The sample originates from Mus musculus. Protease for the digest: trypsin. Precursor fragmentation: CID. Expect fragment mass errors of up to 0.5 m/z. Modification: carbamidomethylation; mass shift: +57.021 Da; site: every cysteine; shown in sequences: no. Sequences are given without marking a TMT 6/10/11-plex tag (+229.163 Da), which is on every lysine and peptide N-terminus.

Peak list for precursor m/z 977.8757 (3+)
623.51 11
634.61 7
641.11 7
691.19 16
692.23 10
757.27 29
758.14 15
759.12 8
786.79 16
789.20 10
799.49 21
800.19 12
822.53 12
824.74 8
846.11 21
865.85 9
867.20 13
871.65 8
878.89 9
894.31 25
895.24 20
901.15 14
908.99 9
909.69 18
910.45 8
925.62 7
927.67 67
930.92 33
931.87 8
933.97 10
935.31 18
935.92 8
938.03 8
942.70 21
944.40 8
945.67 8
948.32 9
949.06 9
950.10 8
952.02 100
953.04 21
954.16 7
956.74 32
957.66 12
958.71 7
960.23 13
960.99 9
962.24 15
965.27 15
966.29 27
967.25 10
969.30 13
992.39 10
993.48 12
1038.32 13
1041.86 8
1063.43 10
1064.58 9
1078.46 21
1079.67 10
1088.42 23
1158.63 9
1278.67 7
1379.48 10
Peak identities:
mz,ion
691.19,b5-18
757.27,y6
758.14,y6 isotope
894.31,y7
927.67,b16(2+)
935.31,y16(2+)
948.32,y8-17
965.27,y8
992.39,b8
1063.43,b9
1078.46,y9
1088.42,b19(2+)
1379.48,b24(2+)
Candidate peptides:
- FAGFGIGLASLFTENVLAHPCIVLR, 90%
Modified residues: only the fixed ones; Error: +0.3 ppm; Share of listed intensity explained: 27%; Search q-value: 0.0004; From protein: Mitochondrial outer membrane protein SLC25A46 (Slc25a46, Q9CQS4); Location: 100-124; Neutral mass: 2930.605 Da